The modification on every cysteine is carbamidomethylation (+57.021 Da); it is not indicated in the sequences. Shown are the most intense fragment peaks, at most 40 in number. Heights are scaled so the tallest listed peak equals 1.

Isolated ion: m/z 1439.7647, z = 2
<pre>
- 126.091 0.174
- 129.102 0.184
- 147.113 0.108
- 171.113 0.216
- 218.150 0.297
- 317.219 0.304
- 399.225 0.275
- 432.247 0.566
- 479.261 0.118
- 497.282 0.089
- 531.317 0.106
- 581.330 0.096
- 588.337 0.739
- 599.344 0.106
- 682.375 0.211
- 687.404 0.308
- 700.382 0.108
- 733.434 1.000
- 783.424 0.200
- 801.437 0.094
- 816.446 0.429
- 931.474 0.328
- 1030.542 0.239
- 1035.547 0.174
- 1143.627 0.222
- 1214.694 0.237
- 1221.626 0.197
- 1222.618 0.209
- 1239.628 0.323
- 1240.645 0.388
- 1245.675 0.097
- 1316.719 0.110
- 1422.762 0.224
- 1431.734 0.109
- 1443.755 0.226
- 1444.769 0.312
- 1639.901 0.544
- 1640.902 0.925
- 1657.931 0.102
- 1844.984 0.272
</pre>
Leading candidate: (ac)-KLDSLTTSFGFPVGAATLVDEVGVDVAK, 90%
PTMs: acetylation on the N-terminus
Backbone bonds with an ion: 18 of 27
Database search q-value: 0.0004
Protein match: Trifunctional enzyme subunit alpha, mitochondrial (HADHA, P40939)
Protein positions: 570-597
Species: Homo sapiens
Measured neutral mass: 2877.515 Da
Order not fixed by the main ion series: L2-D3, S4-L5, S8-F9, G10-F11, P12-T17
Peak annotations:
<pre>
- 126.091 0.174 (unassigned)
- 129.102 0.184 (y_1-H2O)
- 147.113 0.108 (y_1)
- 171.113 0.216 (b_1)
- 218.150 0.297 (y_2)
- 317.219 0.304 (y_3)
- 399.225 0.275 (b_3)
- 432.247 0.566 (y_4)
- 479.261 0.118 (unassigned)
- 497.282 0.089 (unassigned)
- 531.317 0.106 (y_5)
- 581.330 0.096 (b_5-H2O)
- 588.337 0.739 (y_6)
- 599.344 0.106 (b_5)
- 682.375 0.211 (b_6-H2O)
- 687.404 0.308 (y_7)
- 700.382 0.108 (b_6)
- 733.434 1.000 (unassigned)
- 783.424 0.200 (b_7-H2O)
- 801.437 0.094 (b_7)
- 816.446 0.429 (y_8)
- 931.474 0.328 (y_9)
- 1030.542 0.239 (y_10)
- 1035.547 0.174 (b_9)
- 1143.627 0.222 (y_11)
- 1214.694 0.237 (unassigned)
- 1221.626 0.197 (b_11-H2O)
- 1222.618 0.209 (unassigned)
- 1239.628 0.323 (b_11)
- 1240.645 0.388 (y_25²⁺)
- 1245.675 0.097 (unassigned)
- 1316.719 0.110 (unassigned)
- 1422.762 0.224 (unassigned)
- 1431.734 0.109 (unassigned)
- 1443.755 0.226 (unassigned)
- 1444.769 0.312 (unassigned)
- 1639.901 0.544 (y_17)
- 1640.902 0.925 (y_17+i)
- 1657.931 0.102 (unassigned)
- 1844.984 0.272 (unassigned)
</pre>

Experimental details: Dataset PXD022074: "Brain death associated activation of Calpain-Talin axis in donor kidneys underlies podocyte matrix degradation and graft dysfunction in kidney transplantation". Species: Homo sapiens. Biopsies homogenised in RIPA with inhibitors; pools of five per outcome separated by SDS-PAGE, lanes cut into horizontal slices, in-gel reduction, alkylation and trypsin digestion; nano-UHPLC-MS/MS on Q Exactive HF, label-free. For digestion, trypsin was used. For these measurements the instrument was Q Exactive HF.